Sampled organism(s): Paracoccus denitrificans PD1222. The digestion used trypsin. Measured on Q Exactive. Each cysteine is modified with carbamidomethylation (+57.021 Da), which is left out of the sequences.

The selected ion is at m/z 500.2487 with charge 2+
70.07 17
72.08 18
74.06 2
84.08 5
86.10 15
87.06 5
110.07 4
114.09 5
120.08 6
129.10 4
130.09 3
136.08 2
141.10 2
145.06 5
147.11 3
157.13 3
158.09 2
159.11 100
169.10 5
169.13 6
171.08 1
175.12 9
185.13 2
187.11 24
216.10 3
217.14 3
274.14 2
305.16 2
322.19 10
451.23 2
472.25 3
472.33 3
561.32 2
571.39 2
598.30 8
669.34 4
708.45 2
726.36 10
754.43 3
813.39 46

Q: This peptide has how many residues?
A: Residue count: 9.

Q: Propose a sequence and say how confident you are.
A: SVSGAFEFR
Assignment confidence: near certain

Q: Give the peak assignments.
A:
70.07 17 unknown
72.08 18 imm V
74.06 2 unknown
84.08 5 unknown
86.10 15 unknown
87.06 5 unknown
110.07 4 unknown
114.09 5 unknown
120.08 6 imm F
129.10 4 unknown
130.09 3 unknown
136.08 2 unknown
141.10 2 unknown
145.06 5 SG internal
147.11 3 unknown
157.13 3 unknown
158.09 2 y1-NH3
159.11 100 a2
169.10 5 b2-H2O
169.13 6 unknown
171.08 1 unknown
175.12 9 y1
185.13 2 unknown
187.11 24 b2
216.10 3 SGA internal
217.14 3 unknown
274.14 2 b3
305.16 2 y2-NH3
322.19 10 y2
451.23 2 y3
472.25 3 unknown
472.33 3 unknown
561.32 2 unknown
571.39 2 unknown
598.30 8 y4
669.34 4 y5
708.45 2 unknown
726.36 10 y6
754.43 3 unknown
813.39 46 y7

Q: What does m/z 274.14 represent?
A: The ion b3 accounts for m/z 274.14: the first 3 residues (SVS), charge 1+.

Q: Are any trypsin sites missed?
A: Missed sites: 0.

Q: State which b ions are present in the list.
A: b2 and b3.